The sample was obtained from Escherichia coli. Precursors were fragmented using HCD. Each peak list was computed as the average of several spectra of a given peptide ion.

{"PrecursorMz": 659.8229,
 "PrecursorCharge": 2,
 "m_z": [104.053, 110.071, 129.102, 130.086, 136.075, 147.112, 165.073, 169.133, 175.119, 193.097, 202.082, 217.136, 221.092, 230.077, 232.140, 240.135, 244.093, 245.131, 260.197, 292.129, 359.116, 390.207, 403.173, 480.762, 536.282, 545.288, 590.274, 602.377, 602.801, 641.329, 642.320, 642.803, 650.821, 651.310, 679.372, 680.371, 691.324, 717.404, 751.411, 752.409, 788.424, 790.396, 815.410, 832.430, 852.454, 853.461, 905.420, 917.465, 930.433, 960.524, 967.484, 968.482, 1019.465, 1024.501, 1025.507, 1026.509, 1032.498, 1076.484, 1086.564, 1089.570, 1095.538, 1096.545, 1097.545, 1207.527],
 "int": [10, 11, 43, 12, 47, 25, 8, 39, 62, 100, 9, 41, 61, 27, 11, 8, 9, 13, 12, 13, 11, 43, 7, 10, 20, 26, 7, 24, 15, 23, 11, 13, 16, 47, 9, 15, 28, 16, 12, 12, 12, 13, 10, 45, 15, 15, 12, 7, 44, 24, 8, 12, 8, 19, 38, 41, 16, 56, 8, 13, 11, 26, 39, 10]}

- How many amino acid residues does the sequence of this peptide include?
  It contains 10 residues.

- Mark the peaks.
  y1 = 175.119; a2 = 202.082; b2 = 230.077; b3 = 359.116; y7++ = 480.762; y8-H2O++ = 536.282; y8++ = 545.288; y4 = 602.377; y9++ = 602.801; p-H2O++ = 650.821; p-NH3++ = 651.310; y5 = 717.404; y6-NH3 = 815.410; y6 = 832.430; y7 = 960.524; y8 = 1089.570

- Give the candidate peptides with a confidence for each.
  NDEKDDWLKR
Reliability: near certain, 99%

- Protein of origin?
  Cellulose synthase operon protein C (bcsC, P37650), residues 760 to 769.

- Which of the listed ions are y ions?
  y1, y4, y5, y6, y7, y8 and y9.